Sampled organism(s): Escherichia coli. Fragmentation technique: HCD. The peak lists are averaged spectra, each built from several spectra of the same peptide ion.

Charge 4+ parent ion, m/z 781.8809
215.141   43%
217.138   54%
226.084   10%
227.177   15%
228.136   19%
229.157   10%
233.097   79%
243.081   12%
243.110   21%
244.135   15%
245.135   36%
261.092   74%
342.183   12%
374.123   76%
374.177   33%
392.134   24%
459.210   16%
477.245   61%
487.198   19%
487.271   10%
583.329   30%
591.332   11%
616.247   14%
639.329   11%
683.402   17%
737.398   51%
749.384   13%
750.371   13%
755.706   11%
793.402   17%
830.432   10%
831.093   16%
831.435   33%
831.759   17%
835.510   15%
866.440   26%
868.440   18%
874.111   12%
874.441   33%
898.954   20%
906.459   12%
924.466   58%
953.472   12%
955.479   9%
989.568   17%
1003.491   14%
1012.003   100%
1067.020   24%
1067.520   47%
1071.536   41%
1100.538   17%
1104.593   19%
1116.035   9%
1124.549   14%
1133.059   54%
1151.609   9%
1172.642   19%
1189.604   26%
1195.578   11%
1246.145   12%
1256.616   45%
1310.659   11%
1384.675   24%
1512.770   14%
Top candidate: EMMLELINQPEHFKQWFGEFISQSR
Probability correct: 0.99
Modifications: none | Backbone bonds with an ion: 15 of 24 | Order not shown by the fragments: E1-M2, N8-Q9, P10-E11, W16-G18, F20-I21, S22-R25
Interpreted peaks:
217.138  internal ML-CO
227.177  internal LI
228.136  internal IN
233.097  a2
243.081  b2-H2O
243.110  internal NQ
245.135  internal ML
261.092  b2
374.123  b3-H2O
374.177  internal MLE
392.134  b3
477.245  y4
616.247  b5-H2O
639.329  internal PEHFK
737.398  y6
755.706  y18 3+
793.402  y19 3+
830.432  y13 2+
831.093  y20 3+
831.435  y20 3+ iso1
831.759  y20 3+ iso2
866.440  y7
874.111  y21 3+
874.441  y21 3+ iso1
898.954  y14 2+
955.479  y23 3+
1003.491  y16-NH3 2+
1012.003  y16 2+
1067.020  y17-H2O 2+
1067.520  y17-NH3 2+
1124.549  y18-NH3 2+
1133.059  y18 2+
1189.604  y19 2+
1246.145  y20 2+
1256.616  y10
1310.659  y21 2+
1384.675  y11
1512.770  y12